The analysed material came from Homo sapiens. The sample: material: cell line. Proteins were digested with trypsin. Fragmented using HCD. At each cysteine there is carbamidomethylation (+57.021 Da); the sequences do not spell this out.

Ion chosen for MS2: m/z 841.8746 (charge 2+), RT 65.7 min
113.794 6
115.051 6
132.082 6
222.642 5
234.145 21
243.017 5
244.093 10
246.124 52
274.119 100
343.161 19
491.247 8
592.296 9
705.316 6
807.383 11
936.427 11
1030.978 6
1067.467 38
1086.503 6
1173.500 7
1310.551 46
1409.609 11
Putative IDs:
  SWVN[Deamidated]QMESQTGEASK, probability 0.75
  SWVNQ[Deamidated]MESQTGEASK, probability 0.25
Positional isomers that this scan does not fully resolve.
Organism: Homo sapiens | Precursor neutral mass: 1681.735 Da
What each peak is, assuming the first: 274.12 (b2+); 246.12 (a2+); 1310.55 (y12+); 1067.47 (y10+); 234.15 (y2+); 343.16 (VN[Deamidated]Q internal); 1409.61 (y13+); 807.38 (y8+); 936.43 (y9+); 244.09 (N[Deamidated]Q internal); 592.30 (y6+); 491.25 (y5+); 705.32 (y13++)